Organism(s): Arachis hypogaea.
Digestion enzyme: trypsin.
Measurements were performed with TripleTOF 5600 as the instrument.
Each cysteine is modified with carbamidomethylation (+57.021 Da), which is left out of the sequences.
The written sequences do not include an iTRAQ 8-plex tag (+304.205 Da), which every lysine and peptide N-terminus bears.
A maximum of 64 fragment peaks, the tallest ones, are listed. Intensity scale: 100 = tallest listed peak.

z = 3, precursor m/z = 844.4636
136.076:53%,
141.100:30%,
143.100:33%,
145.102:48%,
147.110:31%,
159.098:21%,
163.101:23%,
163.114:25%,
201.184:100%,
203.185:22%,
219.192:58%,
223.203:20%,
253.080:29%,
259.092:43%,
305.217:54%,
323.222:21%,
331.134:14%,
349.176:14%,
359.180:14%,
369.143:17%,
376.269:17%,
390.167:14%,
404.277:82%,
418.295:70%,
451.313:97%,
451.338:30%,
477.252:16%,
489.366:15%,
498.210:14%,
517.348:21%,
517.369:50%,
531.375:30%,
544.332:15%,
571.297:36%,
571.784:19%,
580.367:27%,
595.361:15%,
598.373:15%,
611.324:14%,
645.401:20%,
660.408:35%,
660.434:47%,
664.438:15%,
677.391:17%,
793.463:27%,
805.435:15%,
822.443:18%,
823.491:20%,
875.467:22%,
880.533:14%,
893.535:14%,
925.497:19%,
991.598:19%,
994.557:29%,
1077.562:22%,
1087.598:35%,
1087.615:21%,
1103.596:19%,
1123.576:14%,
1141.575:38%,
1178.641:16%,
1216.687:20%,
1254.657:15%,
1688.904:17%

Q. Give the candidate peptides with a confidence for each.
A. LLEYGNM(ox)LVQEQENVK
Estimated confidence: 0.99

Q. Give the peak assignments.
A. immonium Y 136.076, b1 418.295, y1 451.313, b2 531.375, b3 660.434, y3 664.438, y4 793.463, b4 823.491, b6 994.557, b7-H2O 1123.576, b7 1141.575, y7 1178.641, b8 1254.657

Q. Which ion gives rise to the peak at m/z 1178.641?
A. m/z 1178.641: y7, the last 7 residues (QEQENVK), charge 1+.

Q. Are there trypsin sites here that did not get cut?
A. No.